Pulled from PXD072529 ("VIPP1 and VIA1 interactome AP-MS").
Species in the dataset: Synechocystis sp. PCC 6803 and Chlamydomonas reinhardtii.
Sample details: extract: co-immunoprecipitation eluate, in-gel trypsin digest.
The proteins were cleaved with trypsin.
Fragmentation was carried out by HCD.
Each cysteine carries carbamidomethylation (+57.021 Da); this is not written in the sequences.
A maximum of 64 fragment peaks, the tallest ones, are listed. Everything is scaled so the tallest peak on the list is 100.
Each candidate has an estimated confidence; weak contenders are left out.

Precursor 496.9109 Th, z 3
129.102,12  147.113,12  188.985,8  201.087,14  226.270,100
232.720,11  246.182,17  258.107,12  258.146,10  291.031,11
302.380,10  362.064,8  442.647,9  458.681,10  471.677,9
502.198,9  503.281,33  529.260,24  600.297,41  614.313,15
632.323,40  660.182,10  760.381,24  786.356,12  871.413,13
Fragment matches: y1-H2O+ at 129.102 | y1+ at 147.113 | int EA at 201.087 | y2+ at 246.182 | int AEG at 258.107 | b2+ at 258.146 | y5+ at 503.281 | b5+ at 529.260 | b6+ at 600.297 | y6-H2O+ at 614.313 | y6+ at 632.323 | y8+ at 760.381 | b8+ at 786.356 | y9-H2O+ at 871.413
Peptide: KEEAAAEGAEGAEVK (confidence 99%)
Source protein: Suppressor of forked domain-containing protein (CHLRE_16g670300v5, A0A2K3CUA0)
Residues: 266-280
Observed mass: 1487.711 Da